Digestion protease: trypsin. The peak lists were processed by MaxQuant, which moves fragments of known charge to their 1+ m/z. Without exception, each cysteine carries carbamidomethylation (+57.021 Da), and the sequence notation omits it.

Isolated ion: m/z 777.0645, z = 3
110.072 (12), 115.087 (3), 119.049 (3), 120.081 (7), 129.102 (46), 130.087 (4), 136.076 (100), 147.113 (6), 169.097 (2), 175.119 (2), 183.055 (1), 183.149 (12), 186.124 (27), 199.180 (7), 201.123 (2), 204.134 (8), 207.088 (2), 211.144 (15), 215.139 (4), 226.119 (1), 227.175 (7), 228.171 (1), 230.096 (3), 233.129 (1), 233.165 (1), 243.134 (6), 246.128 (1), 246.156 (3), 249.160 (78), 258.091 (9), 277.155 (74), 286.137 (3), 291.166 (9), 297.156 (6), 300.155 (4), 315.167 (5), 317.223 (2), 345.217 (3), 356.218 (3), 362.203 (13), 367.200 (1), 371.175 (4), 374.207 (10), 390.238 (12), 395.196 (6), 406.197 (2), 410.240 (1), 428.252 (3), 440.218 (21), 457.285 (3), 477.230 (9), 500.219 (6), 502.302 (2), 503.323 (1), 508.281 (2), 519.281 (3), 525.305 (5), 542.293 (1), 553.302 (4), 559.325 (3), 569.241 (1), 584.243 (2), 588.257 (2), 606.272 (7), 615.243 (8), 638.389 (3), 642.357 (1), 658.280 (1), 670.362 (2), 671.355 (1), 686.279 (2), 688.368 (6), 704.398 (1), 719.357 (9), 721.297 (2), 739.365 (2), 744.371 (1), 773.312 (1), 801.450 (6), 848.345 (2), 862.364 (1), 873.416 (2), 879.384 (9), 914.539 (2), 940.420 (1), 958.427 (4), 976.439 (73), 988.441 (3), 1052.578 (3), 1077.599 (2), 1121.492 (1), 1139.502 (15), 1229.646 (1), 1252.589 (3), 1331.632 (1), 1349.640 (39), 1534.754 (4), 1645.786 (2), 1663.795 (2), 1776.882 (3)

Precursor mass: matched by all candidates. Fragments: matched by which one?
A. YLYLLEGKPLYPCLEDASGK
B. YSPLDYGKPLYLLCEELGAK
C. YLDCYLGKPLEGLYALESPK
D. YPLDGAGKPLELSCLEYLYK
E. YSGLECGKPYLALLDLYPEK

A; YLYLLEGKPLYPCLEDASGK. Count the b and y ions that match: 20 for A, 1 for B, 2 for C, 3 for D and 1 for E.

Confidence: secure, 99%
Ions assigned: 147.11 (y1) | 204.13 (y2) | 291.17 (y3) | 362.20 (y4) | 477.23 (y5) | 606.27 (y6) | 719.36 (y7) | 879.38 (y8) | 976.44 (y9) | 1139.50 (y10) | 1252.59 (y11) | 1349.64 (y12) | 739.37 (y13++) | 1534.75 (y14) | 1663.80 (y15) | 1776.88 (y16) | 277.16 (b2) | 440.22 (b3) | 553.30 (b4) | 1077.60 (b9) | 129.10 (y1-H2O) | 130.09 (y1-NH3) | 186.12 (y2-H2O) | 588.26 (y6-H2O) | 862.36 (y8-NH3) | 958.43 (y9-H2O) | 1121.49 (y10-H2O) | 1331.63 (y12-H2O) | 1645.79 (y15-H2O) | 249.16 (a2) | 525.31 (a4) | 183.15 (PL-CO internal) | 199.18 (LL-CO internal) | 211.14 (PL internal) | 215.14 (LE-CO internal) | 227.18 (LL internal) | 230.10 (PC-CO internal) | 243.13 (LE internal) | 258.09 (PC internal) | 297.16 (EGK-H2O internal) | 300.16 (LEG internal) | 315.17 (EGK internal) | 356.22 (LLE internal) | 371.18 (PCL internal) | 374.21 (PLY internal) | 390.24 (LYL internal) | 428.25 (LEGK internal) | 500.22 (PCLE internal) | 502.30 (KPLY internal) | 503.32 (LYLL internal) | 519.28 (YLLE internal) | 615.24 (PCLED internal) | 686.28 (PCLEDA internal) | 744.37 (PLYPCL internal) | 136.08 (imm. Y)